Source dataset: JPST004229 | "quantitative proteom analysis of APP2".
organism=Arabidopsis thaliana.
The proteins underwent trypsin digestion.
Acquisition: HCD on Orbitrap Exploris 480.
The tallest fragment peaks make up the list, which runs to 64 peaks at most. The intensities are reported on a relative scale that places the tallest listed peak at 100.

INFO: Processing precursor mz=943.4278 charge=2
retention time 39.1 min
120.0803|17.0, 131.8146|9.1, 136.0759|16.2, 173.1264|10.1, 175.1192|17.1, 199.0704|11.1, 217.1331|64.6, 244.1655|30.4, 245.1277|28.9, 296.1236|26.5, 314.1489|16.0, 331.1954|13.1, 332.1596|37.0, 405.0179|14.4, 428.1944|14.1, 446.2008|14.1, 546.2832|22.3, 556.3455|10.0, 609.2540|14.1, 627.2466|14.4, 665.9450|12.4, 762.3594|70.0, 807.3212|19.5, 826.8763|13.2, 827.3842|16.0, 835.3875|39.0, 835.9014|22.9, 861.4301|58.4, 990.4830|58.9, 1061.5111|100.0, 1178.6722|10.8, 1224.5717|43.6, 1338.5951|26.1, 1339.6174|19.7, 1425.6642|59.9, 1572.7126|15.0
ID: ESPFSNYAEVSETNSPK
Match confidence: 0.99
Mods: none
Formula: C81H120N20O32
Monoisotopic mass: 1884.8378 Da
Explained intensity: 83%
Fragment assignments:
mz,ion
120.0803,F immonium
136.0759,Y immonium
199.0704,b2-H2O
217.1331,int PF-CO
244.1655,y2
245.1277,int PF
296.1236,b3-H2O
314.1489,int SPF-H2O
331.1954,y3
332.1596,int SPF
446.2008,int PFSN
546.2832,y5
762.3594,y7
807.3212,b7-H2O
826.8763,y15-NH3++
827.3842,y15-NH3++ 13C
835.3875,y15++
861.4301,y8
990.4830,y9
1061.5111,y10
1224.5717,y11
1338.5951,y12
1425.6642,y13
1572.7126,y14